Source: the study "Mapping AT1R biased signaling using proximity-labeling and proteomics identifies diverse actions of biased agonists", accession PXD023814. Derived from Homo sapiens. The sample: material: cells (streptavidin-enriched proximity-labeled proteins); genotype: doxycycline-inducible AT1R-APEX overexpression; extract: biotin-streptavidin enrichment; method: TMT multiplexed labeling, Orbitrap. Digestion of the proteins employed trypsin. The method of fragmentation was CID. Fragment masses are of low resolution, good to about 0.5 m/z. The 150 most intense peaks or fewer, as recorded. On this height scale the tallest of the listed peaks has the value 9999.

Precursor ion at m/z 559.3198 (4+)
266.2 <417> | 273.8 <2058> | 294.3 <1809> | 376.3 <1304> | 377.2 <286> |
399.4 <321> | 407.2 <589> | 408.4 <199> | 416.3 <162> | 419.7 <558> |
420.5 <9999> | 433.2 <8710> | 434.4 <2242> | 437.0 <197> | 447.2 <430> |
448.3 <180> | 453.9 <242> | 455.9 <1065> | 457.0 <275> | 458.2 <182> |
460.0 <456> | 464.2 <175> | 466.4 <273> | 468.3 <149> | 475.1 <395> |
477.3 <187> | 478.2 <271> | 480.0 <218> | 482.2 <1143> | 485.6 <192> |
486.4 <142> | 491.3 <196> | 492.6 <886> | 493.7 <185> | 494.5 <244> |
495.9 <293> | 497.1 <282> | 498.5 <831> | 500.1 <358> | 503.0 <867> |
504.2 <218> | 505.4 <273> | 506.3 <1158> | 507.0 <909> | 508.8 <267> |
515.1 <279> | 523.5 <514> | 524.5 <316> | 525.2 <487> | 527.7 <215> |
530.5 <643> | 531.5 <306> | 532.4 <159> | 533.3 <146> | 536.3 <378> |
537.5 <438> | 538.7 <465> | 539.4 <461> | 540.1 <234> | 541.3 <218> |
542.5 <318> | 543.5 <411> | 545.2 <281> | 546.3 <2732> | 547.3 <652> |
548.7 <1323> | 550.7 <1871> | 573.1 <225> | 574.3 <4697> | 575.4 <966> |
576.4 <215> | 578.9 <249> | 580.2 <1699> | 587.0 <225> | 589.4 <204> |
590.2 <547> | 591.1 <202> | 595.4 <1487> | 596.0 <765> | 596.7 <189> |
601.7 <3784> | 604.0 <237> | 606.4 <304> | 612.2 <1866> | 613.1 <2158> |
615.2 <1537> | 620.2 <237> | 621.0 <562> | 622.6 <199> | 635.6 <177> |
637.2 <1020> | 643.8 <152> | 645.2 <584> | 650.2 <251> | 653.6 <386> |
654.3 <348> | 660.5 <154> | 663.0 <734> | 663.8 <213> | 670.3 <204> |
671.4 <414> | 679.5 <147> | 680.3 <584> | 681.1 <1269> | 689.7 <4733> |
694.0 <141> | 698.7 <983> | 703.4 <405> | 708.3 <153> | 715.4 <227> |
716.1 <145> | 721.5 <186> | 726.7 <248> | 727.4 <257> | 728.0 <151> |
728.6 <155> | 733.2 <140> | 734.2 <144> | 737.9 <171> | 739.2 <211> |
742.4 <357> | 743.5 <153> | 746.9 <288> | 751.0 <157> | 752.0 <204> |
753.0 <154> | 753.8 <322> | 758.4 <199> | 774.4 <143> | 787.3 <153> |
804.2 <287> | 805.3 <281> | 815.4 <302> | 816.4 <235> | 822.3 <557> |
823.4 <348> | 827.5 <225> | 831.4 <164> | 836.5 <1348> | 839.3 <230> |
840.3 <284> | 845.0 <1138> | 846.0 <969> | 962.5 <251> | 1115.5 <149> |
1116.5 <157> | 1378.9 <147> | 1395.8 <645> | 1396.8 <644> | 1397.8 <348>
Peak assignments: [(376.3, "y1 +K[+229.1629]"), (433.2, "y2 +G"), (546.3, "y3 +L"), (273.8, "y3^2+"), (742.4, "y5 +PV"), (420.5, "y6^2+ +P"), (455.9, "y7^2+ +A"), (506.3, "y8^2+ +T"), (580.2, "y9^2+ +F"), (637.2, "y10^2+ +N"), (475.1, "b3 +[+229.1629]-TSG"), (574.3, "b4 +V"), (671.4, "b5 +P"), (815.4, "b7 +SG"), (962.5, "b8 +F"), (612.2, "b10^2+ +NF"), (1395.8, "b12 +TA"), (698.7, "b12^2+"), (845.0, "b15^2+ +PPV"), (689.7, "b12-H2O^2+"), (447.2, "a3"), (377.2, "y1 iso1"), (434.4, "y2 iso1"), (547.3, "y3 iso1"), (575.4, "b4 iso1"), (743.5, "y5 iso1"), (1396.8, "b12 iso1")]
Possible sequences:
* [+229.1629]-TSGVPSGFNFTAPPVLGK[+229.1629] (firm)
Mods: a TMT 6/10/11-plex tag on the N-terminus and a TMT 6/10/11-plex tag on K18
Precursor error: -0.5 ppm
From protein: Nuclear pore complex protein Nup214 (NUP214, P35658)
Precursor neutral mass: 2233.250 Da